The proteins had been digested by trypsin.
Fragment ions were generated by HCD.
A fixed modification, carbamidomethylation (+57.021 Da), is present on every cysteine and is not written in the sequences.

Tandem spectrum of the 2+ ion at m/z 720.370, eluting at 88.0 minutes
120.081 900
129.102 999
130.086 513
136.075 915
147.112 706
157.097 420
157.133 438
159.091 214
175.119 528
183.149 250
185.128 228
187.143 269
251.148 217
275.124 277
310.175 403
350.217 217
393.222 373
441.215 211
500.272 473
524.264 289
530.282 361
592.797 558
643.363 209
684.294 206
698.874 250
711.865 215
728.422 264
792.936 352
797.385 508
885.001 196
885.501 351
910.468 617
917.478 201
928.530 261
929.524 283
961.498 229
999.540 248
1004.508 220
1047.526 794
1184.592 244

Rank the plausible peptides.
[Carbamyl]-LVHHILQDMYK (strong, 90%)

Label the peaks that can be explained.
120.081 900 unassigned
129.102 999 a1
130.086 513 y1-NH3
136.075 915 imm(Y)
147.112 706 y1
157.097 420 b1
157.133 438 unassigned
159.091 214 unassigned
175.119 528 unassigned
183.149 250 unassigned
185.128 228 unassigned
187.143 269 unassigned
251.148 217 int. HI
275.124 277 int. HH
310.175 403 y2
350.217 217 unassigned
393.222 373 b3
441.215 211 y3
500.272 473 b8^2+
524.264 289 y8^2+
530.282 361 b4
592.797 558 y9^2+
643.363 209 b5
684.294 206 y5
698.874 250 unassigned
711.865 215 precursor-NH3^2+
728.422 264 unassigned
792.936 352 unassigned
797.385 508 y6
885.001 196 unassigned
885.501 351 unassigned
910.468 617 y7
917.478 201 unassigned
928.530 261 unassigned
929.524 283 unassigned
961.498 229 unassigned
999.540 248 b8
1004.508 220 unassigned
1047.526 794 y8
1184.592 244 y9